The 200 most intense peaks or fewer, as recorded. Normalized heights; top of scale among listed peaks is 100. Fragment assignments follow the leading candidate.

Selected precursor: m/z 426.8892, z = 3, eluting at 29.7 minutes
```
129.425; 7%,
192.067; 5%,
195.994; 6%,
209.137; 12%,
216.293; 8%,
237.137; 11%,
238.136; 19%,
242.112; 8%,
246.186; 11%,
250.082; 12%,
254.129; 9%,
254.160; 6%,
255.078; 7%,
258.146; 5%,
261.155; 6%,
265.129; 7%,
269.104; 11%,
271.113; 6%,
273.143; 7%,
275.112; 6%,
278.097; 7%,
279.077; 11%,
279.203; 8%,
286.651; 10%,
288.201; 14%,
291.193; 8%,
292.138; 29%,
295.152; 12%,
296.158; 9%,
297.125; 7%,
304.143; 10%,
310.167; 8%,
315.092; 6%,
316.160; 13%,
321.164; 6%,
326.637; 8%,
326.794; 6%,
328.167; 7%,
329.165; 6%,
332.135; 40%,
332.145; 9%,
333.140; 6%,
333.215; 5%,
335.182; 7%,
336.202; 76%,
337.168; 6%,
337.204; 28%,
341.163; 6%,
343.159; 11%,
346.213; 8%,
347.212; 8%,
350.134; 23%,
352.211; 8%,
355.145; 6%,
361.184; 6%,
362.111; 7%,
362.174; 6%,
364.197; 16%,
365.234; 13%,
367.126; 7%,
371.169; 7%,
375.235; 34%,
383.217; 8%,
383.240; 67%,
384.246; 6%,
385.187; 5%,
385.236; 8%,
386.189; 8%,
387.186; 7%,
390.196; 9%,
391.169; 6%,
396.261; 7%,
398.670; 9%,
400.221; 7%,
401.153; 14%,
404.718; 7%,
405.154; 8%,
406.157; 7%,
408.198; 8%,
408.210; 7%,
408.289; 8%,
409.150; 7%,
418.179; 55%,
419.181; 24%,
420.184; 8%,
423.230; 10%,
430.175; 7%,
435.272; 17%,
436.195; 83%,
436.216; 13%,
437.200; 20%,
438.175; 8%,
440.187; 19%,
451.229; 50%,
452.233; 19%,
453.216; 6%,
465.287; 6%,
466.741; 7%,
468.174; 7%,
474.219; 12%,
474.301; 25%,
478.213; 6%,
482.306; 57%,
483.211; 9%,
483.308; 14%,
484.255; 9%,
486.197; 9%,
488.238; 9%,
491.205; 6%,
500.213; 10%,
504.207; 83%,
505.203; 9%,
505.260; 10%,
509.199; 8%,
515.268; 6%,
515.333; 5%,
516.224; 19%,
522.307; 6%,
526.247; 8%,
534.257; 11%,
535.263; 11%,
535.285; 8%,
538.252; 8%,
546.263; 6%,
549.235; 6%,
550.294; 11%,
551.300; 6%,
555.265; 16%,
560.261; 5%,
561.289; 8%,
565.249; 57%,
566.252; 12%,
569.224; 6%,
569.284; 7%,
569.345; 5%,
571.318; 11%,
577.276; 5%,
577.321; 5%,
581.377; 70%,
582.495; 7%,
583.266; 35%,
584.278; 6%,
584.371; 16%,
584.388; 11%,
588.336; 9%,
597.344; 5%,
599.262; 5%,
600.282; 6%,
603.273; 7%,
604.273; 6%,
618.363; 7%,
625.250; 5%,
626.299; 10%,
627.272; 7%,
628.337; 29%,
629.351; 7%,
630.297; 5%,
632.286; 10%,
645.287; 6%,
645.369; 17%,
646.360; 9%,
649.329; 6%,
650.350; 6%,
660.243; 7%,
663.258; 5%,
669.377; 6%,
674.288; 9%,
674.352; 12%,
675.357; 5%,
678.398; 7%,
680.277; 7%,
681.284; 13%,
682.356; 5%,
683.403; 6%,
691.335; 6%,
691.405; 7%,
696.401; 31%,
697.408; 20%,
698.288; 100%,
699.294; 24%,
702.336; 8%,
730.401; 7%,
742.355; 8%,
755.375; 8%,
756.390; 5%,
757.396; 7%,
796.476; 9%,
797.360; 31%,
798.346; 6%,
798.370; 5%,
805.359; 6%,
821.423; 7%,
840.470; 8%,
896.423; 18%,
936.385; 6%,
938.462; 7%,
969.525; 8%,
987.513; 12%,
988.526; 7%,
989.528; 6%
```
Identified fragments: y2 at 246.19, y3 at 383.24, y4 at 482.31, y5 at 581.38, y5^2+ at 291.19, y6 at 696.40, y9 at 987.51, b2 at 292.14, b4 at 436.20, b5 at 583.27, b6 at 698.29, b7 at 797.36, b8 at 896.42, y4-NH3 at 465.29, y6-H2O at 678.40, y9-H2O at 969.53, b4-H2O at 418.18, b5-H2O at 565.25, b6-H2O at 680.28, a3 at 321.16, a4 at 408.20, a5 at 555.27, internal PGS at 242.11, internal VVH at 336.20, internal SFD at 350.13, internal VVHV at 435.27, internal DVVH at 451.23, internal PGSFD at 504.21, internal PGSFDV at 603.27, internal VVH iso1 at 337.20, y3 iso1 at 384.25, b4-H2O iso1 at 419.18, b4-H2O iso2 at 420.18, b4 iso1 at 437.20, internal DVVH iso1 at 452.23, y4 iso1 at 483.31, b5-H2O iso1 at 566.25, y6 iso1 at 697.41, b6 iso1 at 699.29, b7 iso1 at 798.37
Putative IDs:
  H[Carbamidomethyl]PGSFDVVHVK [0.50]
  [Carbamidomethyl]-HPGSFDVVHVK [0.25]
Precursor neutral mass: 1277.646 Da

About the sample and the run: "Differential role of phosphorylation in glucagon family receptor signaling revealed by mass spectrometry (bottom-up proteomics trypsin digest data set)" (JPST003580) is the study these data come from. The sample material stems from Homo sapiens. The protease used was trypsin.